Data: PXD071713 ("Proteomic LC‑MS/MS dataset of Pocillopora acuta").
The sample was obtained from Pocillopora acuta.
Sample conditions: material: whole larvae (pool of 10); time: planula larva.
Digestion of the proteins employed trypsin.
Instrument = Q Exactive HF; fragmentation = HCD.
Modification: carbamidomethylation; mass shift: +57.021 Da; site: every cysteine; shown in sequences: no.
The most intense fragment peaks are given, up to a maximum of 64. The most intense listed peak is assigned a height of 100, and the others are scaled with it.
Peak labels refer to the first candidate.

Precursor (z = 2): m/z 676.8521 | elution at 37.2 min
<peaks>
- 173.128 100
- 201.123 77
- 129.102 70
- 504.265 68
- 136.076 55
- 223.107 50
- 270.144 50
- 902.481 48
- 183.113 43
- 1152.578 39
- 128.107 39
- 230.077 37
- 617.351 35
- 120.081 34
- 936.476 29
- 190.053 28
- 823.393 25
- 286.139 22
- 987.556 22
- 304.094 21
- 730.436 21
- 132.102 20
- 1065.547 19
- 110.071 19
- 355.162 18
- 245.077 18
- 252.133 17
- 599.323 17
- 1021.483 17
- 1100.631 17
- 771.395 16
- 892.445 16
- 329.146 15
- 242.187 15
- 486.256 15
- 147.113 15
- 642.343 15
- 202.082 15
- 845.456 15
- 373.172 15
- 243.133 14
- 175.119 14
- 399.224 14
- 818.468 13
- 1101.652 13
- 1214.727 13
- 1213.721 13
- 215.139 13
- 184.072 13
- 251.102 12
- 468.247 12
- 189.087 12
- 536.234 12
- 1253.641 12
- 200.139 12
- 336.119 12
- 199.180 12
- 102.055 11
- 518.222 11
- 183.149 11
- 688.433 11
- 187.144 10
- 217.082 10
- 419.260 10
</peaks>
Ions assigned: y1 +L = 132.102 | y4 +KDE = 504.265 | y5 +L = 617.351 | y6 +L = 730.436 | y7 +D = 845.456 | y8 +G = 902.481 | y9 +Y = 1065.547 | y10 +S = 1152.578 | b2 +VT = 201.123 | y2-H2O = 243.133 | y4-H2O = 486.256 | b2-H2O = 183.113 | b3-H2O = 270.144 | a2 = 173.128 | TS internal = 189.087 | DE-CO internal = 217.082 | SY-CO internal = 223.107 | LK internal = 242.187 | DE internal = 245.077 | SY internal = 251.102 | GDL internal = 286.139 | YGD internal = 336.119 | KDE-H2O internal = 355.162 | KDE internal = 373.172 | GDLL internal = 399.224 | immonium E = 102.055 | immonium Y = 136.076
Leading candidate: VTSYGDLLKDEL, probability 99%
Elemental formula: C60H97N13O22
Matched intensity: 55%
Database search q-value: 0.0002